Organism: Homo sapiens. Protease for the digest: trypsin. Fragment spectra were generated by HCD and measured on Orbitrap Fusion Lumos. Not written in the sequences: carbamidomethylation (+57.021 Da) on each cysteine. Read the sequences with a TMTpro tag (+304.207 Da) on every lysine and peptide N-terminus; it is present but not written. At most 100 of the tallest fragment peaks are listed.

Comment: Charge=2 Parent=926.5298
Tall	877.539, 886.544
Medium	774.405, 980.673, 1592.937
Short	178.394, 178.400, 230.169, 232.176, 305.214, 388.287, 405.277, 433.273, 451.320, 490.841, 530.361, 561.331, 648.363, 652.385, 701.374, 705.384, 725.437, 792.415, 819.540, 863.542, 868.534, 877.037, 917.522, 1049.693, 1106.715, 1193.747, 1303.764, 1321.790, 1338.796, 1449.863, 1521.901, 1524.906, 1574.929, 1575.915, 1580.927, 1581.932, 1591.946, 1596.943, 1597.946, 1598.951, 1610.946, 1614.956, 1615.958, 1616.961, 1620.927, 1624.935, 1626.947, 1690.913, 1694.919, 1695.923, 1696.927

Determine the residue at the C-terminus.
Lysine (K).

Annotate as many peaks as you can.
451.320 y1, 980.673 y3, 433.273 b1, 561.331 b2, 648.363 b3, 705.384 b4, 701.374 b7^2, 1049.693 y4-H3PO4, 1106.715 y5-H3PO4, 1193.747 y6-H3PO4, 774.405 b5-H3PO4, 1303.764 b7-H3PO4, 652.385 b7-H3PO4^2, 405.277 a1, 877.539 parent-H3PO4^2, 917.522 parent-H2O^2, 530.361 internal PK, 305.214 tag ion

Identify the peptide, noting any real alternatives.
QQSGS[+79.9663]PKK, confident